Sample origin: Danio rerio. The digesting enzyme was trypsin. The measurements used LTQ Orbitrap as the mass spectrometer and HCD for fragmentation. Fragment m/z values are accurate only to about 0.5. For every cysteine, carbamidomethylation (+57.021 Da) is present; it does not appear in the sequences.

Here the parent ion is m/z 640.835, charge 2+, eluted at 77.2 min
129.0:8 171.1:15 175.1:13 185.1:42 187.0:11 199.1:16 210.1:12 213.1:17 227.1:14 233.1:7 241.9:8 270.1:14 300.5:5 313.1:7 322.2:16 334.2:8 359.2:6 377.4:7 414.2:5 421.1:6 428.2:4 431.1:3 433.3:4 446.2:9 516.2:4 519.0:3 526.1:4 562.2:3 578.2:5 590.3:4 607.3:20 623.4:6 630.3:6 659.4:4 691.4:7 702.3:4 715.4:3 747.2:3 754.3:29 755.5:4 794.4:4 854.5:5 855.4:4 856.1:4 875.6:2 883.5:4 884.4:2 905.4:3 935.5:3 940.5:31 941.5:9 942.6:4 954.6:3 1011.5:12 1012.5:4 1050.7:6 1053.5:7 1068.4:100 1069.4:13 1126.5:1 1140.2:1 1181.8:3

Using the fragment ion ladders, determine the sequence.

The uncharged mass of the precursor at m/z 640.835 (2+) is 1279.655 Da.

y series read C-terminus first; origin at water plus a proton (19.018):
y1 175.1: +156.1 = R
y2 322.2: +147.1 = F
y3 421.1: +98.9 = V
y 607.3: +186.2 = possibly W, or A + D, or E + G, or S + V (order not shown)
y 754.3: +147.0 = F
y 883.5: +129.2 = E
y 940.5: +57.0 = G
y 1011.5: +71.0 = A
y 1068.4: +56.9 = G
The gap from the last y ion to the whole peptide (MH+) is 212.3, which corresponds to possibly D + P, or L/I + V (order not shown)

Beginning at a proton (1.007), read the b ions from the N-terminus:
b2 213.1: +212.1 = possibly D + P, or L/I + V (order not shown)
b3 270.1: +57.0 = G

Putting the steps together: <gap 212.1>GAGEF<gap 186.2>VFR. This is not a full sequence.

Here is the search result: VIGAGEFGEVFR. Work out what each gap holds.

VI accounts for the 212.1 gap (calc. 212.152).
GE accounts for the 186.2 gap (calc. 186.064).
Calculated mass 1279.656 Da; observed 1279.655 Da.

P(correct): 0.99
Peak labels:
y1+	175.1
a2+	185.1
b2+	213.1
b3+	270.1
a4+	313.1
y2+	322.2
y3+	421.1
y5-NH3+	590.3
y5+	607.3
y6+	754.3
y6+ iso1	755.5
y7+	883.5
y7+ iso1	884.4
y8+	940.5
y8+ iso1	941.5
y9+	1011.5
y9+ iso1	1012.5
y10+	1068.4
y10+ iso1	1069.4